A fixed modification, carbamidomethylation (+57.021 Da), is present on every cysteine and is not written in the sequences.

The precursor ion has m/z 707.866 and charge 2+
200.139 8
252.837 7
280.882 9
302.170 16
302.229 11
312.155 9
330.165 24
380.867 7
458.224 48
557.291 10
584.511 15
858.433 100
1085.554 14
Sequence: K(+72.02)EQVPSGAELER
Chance of being right: 40%
Precursor neutral mass: 1413.717 Da
Peaks accounted for:
302.17 → a2
312.16 → b2-H2O
330.17 → b2
458.22 → b3
557.29 → b4
858.43 → y8
1085.55 → y10

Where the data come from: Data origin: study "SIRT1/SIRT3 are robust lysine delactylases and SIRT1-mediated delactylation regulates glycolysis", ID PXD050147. Sample from Homo sapiens. Experimental condition: strain: HepG2; material: cells; health: hepatoblastoma; genotype: SIRT1 knockout; extract: lysine lactylation peptide enrichment (pan anti-Kla). Cleavage enzyme: trypsin. Peptides were fragmented with HCD and the spectra were recorded on Q Exactive HF.